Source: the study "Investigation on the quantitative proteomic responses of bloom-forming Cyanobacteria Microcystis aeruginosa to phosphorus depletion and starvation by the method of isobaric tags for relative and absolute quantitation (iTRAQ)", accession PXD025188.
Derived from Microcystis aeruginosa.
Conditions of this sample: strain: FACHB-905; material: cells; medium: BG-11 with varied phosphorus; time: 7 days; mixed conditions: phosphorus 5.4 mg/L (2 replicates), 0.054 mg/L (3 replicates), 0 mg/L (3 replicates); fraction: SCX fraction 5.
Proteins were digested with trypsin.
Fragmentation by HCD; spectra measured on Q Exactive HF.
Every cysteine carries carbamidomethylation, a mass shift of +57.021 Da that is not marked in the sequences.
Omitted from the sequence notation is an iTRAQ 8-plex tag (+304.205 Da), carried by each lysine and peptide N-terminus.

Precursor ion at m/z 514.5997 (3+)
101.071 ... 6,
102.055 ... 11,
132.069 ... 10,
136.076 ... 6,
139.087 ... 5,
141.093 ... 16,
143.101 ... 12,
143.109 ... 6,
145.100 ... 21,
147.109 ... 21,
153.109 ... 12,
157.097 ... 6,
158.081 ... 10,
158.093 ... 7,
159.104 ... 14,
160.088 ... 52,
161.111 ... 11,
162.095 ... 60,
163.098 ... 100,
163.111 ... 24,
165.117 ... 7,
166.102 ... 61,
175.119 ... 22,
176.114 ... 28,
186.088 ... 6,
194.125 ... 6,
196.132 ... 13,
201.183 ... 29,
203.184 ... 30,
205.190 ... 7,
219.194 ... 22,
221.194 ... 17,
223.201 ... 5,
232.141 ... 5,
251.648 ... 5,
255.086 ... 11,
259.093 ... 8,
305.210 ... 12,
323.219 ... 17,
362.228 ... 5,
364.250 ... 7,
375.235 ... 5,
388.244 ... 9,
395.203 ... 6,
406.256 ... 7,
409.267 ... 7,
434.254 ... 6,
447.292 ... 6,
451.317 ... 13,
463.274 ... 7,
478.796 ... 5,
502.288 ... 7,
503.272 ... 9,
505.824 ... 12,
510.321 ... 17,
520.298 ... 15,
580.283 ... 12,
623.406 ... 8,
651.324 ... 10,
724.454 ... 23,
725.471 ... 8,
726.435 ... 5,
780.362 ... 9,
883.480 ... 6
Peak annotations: 175.119 = y1+ +R, 232.141 = y2+ +G, 395.203 = y3+ +Y, 580.283 = y5+ +GQ, 651.324 = y6+ +A, 780.362 = y7+ +E, 520.298 = b2+ +SQ, 158.093 = y1-NH3+, 502.288 = b2-H2O+, 503.272 = b2-NH3+, 364.250 = a1+, 101.071 = immonium Q, 102.055 = immonium E, 136.076 = immonium Y, 305.210 = cleaved tag
Likeliest peptide: SQLEEAGQYGR
Conf.: 90%
Molecular formula: C58[13C]7H104N19[15N]O23
Calculated monoisotopic mass: 1540.7788 Da
Precursor mass error: -1.0 ppm
Protein match: Aldo/keto reductase (MAE_41420, B0JR95)
Residues: 155-165